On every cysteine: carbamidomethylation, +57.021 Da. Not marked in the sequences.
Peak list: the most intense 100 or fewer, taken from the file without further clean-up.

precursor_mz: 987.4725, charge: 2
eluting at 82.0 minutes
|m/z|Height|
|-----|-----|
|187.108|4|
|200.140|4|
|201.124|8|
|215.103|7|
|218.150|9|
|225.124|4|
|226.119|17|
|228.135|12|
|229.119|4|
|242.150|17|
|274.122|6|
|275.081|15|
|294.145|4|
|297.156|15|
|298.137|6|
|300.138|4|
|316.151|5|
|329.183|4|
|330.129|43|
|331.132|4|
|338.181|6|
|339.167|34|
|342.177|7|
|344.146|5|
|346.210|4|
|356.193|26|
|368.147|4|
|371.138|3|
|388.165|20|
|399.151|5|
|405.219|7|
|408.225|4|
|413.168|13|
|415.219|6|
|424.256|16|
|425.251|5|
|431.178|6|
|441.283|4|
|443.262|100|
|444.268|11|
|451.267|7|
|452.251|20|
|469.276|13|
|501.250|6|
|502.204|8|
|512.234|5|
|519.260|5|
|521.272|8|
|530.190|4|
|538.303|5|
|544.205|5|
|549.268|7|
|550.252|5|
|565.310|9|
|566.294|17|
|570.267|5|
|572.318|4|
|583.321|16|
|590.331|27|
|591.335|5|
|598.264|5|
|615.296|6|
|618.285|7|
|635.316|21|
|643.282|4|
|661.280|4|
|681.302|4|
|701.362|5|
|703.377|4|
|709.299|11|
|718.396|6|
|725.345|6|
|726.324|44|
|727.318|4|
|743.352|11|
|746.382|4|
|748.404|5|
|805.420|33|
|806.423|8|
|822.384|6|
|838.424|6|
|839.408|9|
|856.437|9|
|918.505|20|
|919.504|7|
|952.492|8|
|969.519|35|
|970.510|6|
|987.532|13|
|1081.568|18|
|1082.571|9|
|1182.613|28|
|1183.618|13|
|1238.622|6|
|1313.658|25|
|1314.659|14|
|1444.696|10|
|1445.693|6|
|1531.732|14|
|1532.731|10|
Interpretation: VDDLSMMTYLSQFPQAK, 99%
Formula: C87H136N20O28S2
Calculated monoisotopic mass: 1972.9274 Da
Bonds covered: 14 of 16
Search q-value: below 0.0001
Taxon: Dreissena polymorpha
Precursor neutral mass: 1972.930 Da
Ion assignments: 443.262 is y4, 330.129 is b3, 805.420 is y7, 1182.613 is y10, 590.331 is y5, 1313.658 is y11, 918.505 is y8, 1081.568 is y9, 297.156 is PQA internal, 1531.732 is y13, 1314.659 is y11 13C, 1183.618 is y10 13C, 444.268 is y4 13C, 1532.731 is y13 13C, 1444.696 is y12, 1082.571 is y9 13C, 218.150 is y2, 806.423 is y7 13C, 201.124 is y2-NH3, 919.504 is y8 13C, 215.103 is b2, 718.396 is y6, 431.178 is DDLS internal, 501.250 is QFPQ internal, 1445.693 is y12 13C, 701.362 is y6-NH3, 344.146 is DDL internal, 316.151 is DLS internal, 591.335 is y5 13C, 512.234 is b5-H2O, 425.251 is y4-H2O, 331.132 is b3 13C, 187.108 is a2, 329.183 is y3-NH3, 643.282 is b6-H2O, 346.210 is y3, 200.140 is y2-H2O, 661.280 is b6

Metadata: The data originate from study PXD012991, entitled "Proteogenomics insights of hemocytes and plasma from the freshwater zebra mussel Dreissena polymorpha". Organism(s): Dreissena polymorpha. Digestion enzyme: trypsin. Instrument for these spectra: Q Exactive.